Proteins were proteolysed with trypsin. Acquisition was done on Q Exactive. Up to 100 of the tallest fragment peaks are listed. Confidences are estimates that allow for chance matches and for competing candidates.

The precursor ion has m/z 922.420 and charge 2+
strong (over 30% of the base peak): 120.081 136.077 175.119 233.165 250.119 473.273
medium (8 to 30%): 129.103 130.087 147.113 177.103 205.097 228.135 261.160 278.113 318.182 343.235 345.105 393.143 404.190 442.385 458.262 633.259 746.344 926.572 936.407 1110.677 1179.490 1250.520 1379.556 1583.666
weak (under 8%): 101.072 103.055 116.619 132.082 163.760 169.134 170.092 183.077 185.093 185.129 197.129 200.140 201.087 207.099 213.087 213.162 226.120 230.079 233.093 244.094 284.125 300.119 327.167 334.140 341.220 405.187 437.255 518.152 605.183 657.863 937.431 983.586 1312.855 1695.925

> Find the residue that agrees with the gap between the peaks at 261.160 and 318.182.
Peak-to-peak difference 57.022; matches glycine (G), residue mass 57.021.

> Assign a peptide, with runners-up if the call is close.
FIGFEANEW(kyn)LNDNDR, probability 90%

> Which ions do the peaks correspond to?
175.119 (y1+), 404.190 (y3+), 633.259 (y5+), 746.344 (y6+), 936.407 (y7+), 1179.490 (y9+), 1250.520 (y10+), 1583.666 (y13+), 261.160 (b2+), 318.182 (b3+), 233.165 (a2+), 177.103 (int GF-CO), 183.077 (int EA-H2O), 200.140 (int LN-CO), 201.087 (int EA), 205.097 (int GF), 228.135 (int LN), 230.079 (int ND), 244.094 (int NE), 334.140 (int GFE), 345.105 (int DND), 120.081 (F immonium)

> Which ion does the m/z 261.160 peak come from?
Peak at m/z 261.160, assigned b2+: the first 2 residues (FI), charge 1+.

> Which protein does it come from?
Glutaconate CoA-transferase subunit B (HMPREF9195_01432, A0AA87TER8, Treponema medium), residues 87 to 101.

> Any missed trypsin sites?
Zero.

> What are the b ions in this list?
b2 and b3.